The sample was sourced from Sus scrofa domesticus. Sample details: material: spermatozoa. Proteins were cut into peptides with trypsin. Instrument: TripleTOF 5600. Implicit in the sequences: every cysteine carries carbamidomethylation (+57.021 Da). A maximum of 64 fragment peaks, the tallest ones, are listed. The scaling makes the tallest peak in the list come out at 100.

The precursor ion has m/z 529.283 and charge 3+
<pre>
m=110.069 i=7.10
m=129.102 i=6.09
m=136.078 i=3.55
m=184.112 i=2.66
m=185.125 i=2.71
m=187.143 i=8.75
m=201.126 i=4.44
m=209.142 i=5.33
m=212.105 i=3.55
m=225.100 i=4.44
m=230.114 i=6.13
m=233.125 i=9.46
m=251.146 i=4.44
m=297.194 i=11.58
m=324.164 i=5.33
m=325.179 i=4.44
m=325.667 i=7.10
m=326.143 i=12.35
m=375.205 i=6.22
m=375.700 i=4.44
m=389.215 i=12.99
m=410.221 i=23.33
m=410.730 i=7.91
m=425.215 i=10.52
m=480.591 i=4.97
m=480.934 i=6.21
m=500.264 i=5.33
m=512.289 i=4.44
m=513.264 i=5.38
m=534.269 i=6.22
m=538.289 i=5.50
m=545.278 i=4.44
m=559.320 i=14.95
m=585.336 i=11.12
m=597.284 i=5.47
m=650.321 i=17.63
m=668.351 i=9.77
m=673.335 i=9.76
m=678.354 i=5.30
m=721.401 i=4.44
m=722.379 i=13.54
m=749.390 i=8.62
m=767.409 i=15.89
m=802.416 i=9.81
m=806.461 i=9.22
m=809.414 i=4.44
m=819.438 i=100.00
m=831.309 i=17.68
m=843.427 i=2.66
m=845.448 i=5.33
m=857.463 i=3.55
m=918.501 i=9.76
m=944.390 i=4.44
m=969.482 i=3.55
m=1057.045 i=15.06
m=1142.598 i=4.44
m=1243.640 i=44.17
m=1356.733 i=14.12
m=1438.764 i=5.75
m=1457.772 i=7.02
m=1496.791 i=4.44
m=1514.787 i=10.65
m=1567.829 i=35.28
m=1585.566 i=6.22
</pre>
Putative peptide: AGTITSHVPYGINQK
How sure: 99%
Modifications: none; Elemental formula: C70H112N20O22; Intensity explained: 59%; Observed mass: 1584.827 Da; Order not fixed by the main ion series: S6-H7, G11-I12, N13-K15
Assignments: imm(H) 110.07, y1-H2O 129.10, imm(Y) 136.08, b3-H2O 212.11, SH internal 225.10, b3 230.11, SHV internal 324.16, b7-H2O²⁺ 325.67, b8-H2O²⁺ 375.21, y3 389.22, y7²⁺ 410.22, TSHV internal 425.22, b6-H2O 513.26, y5 559.32, b7-H2O 650.32, PYGINQ internal 673.34, y6 722.38, b8-H2O 749.39, b8 767.41, y7-NH3 802.42, y7 819.44, y8 918.50, y10 1142.60, y11 1243.64, y12 1356.73, y13 1457.77, y14-H2O 1496.79, y14 1514.79